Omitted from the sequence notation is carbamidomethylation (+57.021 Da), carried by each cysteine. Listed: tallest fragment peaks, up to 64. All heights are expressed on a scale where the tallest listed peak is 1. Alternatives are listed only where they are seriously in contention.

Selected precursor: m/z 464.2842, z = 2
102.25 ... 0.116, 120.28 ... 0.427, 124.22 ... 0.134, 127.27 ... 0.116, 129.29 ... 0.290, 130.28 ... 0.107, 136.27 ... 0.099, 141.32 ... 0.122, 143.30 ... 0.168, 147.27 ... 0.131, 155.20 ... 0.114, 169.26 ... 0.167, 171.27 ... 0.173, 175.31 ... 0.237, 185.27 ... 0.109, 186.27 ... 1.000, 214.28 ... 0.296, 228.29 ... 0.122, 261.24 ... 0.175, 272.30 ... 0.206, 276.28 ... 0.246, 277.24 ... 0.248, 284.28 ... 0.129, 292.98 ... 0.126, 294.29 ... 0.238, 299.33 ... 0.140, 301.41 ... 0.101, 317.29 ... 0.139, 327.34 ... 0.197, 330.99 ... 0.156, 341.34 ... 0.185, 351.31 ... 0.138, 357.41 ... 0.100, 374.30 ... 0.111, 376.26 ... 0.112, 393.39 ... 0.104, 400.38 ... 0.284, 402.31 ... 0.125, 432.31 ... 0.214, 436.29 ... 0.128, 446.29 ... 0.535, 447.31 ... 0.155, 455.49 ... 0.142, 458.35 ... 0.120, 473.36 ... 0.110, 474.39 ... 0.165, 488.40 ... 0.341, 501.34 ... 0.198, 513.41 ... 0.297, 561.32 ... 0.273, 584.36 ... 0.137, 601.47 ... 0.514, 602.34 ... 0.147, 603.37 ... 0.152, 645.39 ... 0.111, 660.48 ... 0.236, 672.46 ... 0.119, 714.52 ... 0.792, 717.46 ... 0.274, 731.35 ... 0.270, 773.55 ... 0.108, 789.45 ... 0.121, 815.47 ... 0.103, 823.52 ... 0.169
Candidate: NVLLNLNK (prob. 0.99)
Molecular formula: C41H74N12O12 | Precursor error: -1.2 ppm | Explained intensity: 31% | Bond coverage: 6 of 7 | Neutral mass: 926.554 Da
Ion assignments: 147.27 y1, 261.24 y2, 374.30 y3, 488.40 y4, 601.47 y5, 301.41 y5 2+, 714.52 y6, 214.28 b2, 327.34 b3, 186.27 a2, 299.33 a3, 455.49 parent-H2O 2+, 602.34 y5 isotope

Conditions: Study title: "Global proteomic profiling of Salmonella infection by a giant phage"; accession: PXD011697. The biological material was derived from Salmonella phage SPN3US. Sample conditions: material: cells; medium: M9CA medium with glucose. Proteolysis was carried out with trypsin. Instrument | Orbitrap Fusion Lumos. Fragment m/z values are accurate only to about 0.5.